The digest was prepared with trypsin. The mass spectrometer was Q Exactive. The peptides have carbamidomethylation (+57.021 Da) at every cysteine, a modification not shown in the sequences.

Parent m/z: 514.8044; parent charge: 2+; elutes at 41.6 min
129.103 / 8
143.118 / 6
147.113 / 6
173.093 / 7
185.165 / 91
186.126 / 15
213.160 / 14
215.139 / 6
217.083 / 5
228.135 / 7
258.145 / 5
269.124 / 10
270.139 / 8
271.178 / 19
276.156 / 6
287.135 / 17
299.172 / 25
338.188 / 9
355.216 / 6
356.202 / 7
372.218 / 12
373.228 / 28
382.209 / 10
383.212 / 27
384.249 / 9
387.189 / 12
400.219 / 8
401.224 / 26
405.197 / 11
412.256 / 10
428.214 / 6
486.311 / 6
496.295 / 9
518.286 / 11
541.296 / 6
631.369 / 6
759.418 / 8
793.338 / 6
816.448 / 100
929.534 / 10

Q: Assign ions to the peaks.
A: y1 at 147.11, y2 at 276.16, y3 at 405.20, y4 at 518.29, y5 at 631.37, y7 at 759.42, y8 at 816.45, y9 at 929.53, b2 at 213.16, y1-H2O at 129.10, y2-H2O at 258.15, y3-H2O at 387.19, y8-NH3²⁺ at 400.22, a2 at 185.17, int. IGG at 228.14, int. IGGA at 299.17

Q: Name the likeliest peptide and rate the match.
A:
#1 VIGGALIEEK | 0.99

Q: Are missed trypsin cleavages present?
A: Zero missed sites.

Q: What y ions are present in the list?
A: y1, y2, y3, y4, y5, y7, y8 and y9.